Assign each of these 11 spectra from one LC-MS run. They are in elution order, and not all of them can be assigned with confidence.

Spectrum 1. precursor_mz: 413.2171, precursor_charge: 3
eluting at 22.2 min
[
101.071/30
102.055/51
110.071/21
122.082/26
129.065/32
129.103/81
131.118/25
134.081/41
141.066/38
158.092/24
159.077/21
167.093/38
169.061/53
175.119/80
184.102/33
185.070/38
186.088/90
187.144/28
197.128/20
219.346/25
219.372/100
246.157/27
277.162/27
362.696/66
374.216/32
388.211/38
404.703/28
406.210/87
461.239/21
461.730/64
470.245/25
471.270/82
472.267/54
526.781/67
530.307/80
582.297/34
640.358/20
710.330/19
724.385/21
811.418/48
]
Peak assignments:
y1 +R	175.12
y2 +A	246.16
y3 +Q	374.22
y5 +GV	530.31
y6 +H(+57.02)	724.39
y6++	362.70
y7 +S	811.42
y7++	406.21
y8++ +Q	470.25
y9++ +L	526.78
b2 +GQ	186.09
y8-H2O++	461.24
y8-NH3++	461.73
y10-NH3++	582.30
b2-NH3	169.06
a2	158.09
Q immonium	101.07
H immonium	110.07
First choice: GQLQSH(+57.02)GVQAR, 75%

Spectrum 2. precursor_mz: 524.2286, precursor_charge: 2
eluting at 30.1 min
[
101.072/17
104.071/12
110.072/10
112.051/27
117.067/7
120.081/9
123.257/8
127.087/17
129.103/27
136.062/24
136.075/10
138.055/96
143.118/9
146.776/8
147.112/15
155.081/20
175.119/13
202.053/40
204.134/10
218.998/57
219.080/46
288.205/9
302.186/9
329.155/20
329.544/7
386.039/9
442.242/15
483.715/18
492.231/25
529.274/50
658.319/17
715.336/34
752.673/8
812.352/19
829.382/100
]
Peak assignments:
y1 +R	175.12
y3 +D(-18.01)G	329.16
y4 +L	442.24
y5 +S	529.27
y6 +E	658.32
y7 +G	715.34
y8 +N	829.38
b2 +AM(+15.99)	219.08
y8-NH3	812.35
b2-CH4SO	155.08
precursor-CH4SO++	492.23
First choice: AM(+15.99)NGESLD(-18.01)GR, 85%

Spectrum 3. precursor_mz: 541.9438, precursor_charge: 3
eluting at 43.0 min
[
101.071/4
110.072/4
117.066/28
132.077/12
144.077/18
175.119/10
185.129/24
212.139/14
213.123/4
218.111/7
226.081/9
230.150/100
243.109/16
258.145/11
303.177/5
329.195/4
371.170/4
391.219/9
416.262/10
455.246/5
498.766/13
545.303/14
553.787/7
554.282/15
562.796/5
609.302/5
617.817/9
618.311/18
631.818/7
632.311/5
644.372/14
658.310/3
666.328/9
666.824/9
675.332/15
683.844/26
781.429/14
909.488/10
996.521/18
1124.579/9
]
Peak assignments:
y1 +R	175.12
y2 +Q	303.18
y3 +L	416.26
y4 +E	545.30
y5 +V	644.37
y6 +H	781.43
y6++	391.22
y8 +GA	909.49
y8++	455.25
y9 +S	996.52
y9++	498.77
y10 +Q	1124.58
y10++	562.80
y12++ +NQ	683.84
b2 +(+57.02)-SI	258.15
y10-H2O++	553.79
y10-NH3++	554.28
y11-H2O++	617.82
y11-NH3++	618.31
y12-NH3++	675.33
a1	117.07
a2	230.15
internal NQ	243.11
internal NQQ	371.17
Q immonium	101.07
H immonium	110.07
First choice: (+57.02)-SINQQSGAHVELQR, 65%

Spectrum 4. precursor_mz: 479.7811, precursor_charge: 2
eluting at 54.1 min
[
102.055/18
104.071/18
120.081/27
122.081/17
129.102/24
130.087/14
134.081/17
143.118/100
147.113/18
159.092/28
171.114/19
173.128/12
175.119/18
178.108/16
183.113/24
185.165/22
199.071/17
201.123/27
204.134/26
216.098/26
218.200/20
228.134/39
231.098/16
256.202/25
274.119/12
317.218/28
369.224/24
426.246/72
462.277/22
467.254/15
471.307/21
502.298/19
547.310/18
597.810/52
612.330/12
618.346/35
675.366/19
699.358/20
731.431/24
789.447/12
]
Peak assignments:
y1 +K	147.11
y4 +TE(+57.02)L	547.31
y5 +A	618.35
y6 +I	731.43
b3 +GAV	228.13
y1-H2O	129.10
y1-NH3	130.09
First choice: GAVIATE(+57.02)LK, 45%

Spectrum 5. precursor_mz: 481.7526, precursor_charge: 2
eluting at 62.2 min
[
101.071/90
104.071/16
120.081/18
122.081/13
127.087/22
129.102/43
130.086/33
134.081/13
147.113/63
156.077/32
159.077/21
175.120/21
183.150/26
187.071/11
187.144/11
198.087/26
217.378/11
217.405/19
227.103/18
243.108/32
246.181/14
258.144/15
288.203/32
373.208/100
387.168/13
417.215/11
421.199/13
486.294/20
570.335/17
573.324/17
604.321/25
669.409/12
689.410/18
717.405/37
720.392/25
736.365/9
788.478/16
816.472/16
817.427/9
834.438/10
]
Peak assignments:
y1 +K	147.11
y3 +PE	373.21
y4 +L	486.29
y5 +S	573.32
y6 +F	720.39
y7 +N	834.44
b2 +(+57.02)-AN	243.11
y1-H2O	129.10
y1-NH3	130.09
y2-H2O	258.14
a1	101.07
internal PE	227.10
F immonium	120.08
First choice: (+57.02)-ANFSLPEK, 90%

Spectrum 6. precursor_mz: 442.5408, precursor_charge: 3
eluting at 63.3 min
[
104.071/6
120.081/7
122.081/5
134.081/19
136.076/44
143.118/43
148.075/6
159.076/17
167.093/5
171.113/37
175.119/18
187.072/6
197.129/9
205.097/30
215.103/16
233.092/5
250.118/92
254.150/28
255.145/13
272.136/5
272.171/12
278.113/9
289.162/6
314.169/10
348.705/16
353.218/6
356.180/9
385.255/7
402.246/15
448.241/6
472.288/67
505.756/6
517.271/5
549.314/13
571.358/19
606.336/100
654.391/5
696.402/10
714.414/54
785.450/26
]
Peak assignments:
y1 +R	175.12
y4 +NLD	517.27
y5++ +H(+57.02)	356.18
y7++ +AL	448.24
y8++ +D	505.76
b2 +DA	187.07
y2-H2O	272.14
a2	159.08
First choice: DAEDALH(+57.02)NLDR, 40%

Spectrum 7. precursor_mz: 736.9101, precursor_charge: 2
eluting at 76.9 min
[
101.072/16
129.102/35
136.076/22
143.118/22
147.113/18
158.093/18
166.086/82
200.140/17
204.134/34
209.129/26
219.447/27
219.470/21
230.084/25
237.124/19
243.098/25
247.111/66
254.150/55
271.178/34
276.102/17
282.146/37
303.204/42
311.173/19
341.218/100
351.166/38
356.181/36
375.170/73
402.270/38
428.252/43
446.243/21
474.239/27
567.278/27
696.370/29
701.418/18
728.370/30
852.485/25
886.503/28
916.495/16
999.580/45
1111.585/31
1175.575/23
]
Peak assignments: no assignments
First choice: unassigned

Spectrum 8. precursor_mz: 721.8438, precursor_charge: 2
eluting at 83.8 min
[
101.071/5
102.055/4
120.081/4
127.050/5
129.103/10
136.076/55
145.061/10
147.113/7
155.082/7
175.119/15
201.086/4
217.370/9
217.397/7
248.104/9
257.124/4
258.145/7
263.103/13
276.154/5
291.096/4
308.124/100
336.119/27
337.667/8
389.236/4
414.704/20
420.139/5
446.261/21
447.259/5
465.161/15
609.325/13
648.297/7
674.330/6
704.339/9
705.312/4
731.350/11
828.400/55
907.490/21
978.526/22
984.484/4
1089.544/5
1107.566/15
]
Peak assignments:
y1 +K	147.11
y2 +E	276.15
y3 +L	389.24
y4 +G	446.26
y5 +Y	609.33
y8 +GQL	907.49
y9 +A	978.53
y10 +E	1107.57
b2 +(+57.02)-DY	336.12
b3 +E	465.16
y1-H2O	129.10
y2-H2O	258.15
a1	145.06
a2	308.12
internal EA	201.09
internal AGQ	257.12
internal LYGL	447.26
Q immonium	101.07
E immonium	102.06
Y immonium	136.08
First choice: (+57.02)-DYEAGQLYGLEK, 45%; or D(+57.02)YEAGQLYGLEK, 25%
Positional isomers that this scan does not fully resolve.

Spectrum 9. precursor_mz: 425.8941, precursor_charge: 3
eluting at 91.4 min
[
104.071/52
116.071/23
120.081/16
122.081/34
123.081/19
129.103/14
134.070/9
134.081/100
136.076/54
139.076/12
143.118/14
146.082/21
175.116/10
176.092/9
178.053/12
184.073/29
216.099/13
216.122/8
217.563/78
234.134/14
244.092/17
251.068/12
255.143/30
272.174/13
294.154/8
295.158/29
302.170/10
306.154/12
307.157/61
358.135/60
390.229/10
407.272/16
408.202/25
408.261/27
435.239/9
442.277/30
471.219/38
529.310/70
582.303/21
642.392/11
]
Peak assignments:
y1 +R	175.12
y2 +P	272.17
y4 +GL	442.28
y5 +S	529.31
y6 +I	642.39
b2 +(+57.02)-DA	244.09
b3 +N	358.14
b4 +L	471.22
y2-NH3	255.14
a2	216.10
Y immonium	136.08
First choice: (+57.02)-DANLYISGLPR, 65%; or D(+57.02)ANLYISGLPR, 10%
Positional isomers that this scan does not fully resolve.

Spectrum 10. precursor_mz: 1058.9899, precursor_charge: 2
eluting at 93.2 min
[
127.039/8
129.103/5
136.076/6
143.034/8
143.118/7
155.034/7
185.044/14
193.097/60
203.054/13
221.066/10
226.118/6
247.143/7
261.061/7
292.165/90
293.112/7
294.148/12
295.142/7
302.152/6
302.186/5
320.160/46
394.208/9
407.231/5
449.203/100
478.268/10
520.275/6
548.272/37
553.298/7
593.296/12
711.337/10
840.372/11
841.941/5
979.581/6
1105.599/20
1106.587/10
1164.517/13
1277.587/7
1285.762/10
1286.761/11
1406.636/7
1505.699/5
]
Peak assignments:
y2 +M(+15.99)K	294.15
y3 +L	407.23
y4 +A	478.27
y5 +D	593.30
y10	1164.52
y12 +EI	1406.64
b2 +(+57.02)-YV	320.16
b3 +E	449.20
b4 +V	548.27
b5 +Y	711.34
b6 +E	840.37
y1-H2O	129.10
y13-CH4SO	1505.70
b2-H2O	302.15
a1	193.10
a2	292.17
a4	520.28
internal YE	293.11
Y immonium	136.08
First choice: (+57.02)-YVEVYEINNEDVDALM(+15.99)K, 75%

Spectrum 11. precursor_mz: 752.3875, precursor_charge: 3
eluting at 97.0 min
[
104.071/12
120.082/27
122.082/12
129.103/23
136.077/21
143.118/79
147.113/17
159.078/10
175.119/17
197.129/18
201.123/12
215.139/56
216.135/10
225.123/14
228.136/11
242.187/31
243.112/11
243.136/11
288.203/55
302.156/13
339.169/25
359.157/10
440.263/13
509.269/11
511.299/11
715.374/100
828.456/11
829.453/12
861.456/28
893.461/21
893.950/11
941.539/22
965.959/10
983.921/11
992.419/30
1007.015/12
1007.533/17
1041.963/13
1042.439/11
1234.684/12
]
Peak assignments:
y1 +R	175.12
y2 +L	288.20
y6	715.37
y7 +I	828.46
y8 +L	941.54
y11 +GHV	1234.68
y16++	893.46
y19++ +GGL	1007.02
b2 +EL	243.14
y16-CH4SO++	861.46
b2-H2O	225.12
b4-H2O	339.17
b6-H2O	509.27
a2	215.14
internal LS	201.12
internal LGG	228.14
y7 isotope	829.45
First choice: ELGGLGM(+15.99)LSM(+15.99)GHVLIPQSDLR, 40%

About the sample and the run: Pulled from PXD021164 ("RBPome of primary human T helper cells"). Sample from Homo sapiens. Sample details: material: CD4+ T helper cells (TH0 culture); treatment: UV crosslinking; extract: oligo-dT RNA interactome capture eluate, RNase treated. Digestion was done with trypsin. MS2 spectra: HCD, acquired on Q Exactive HF.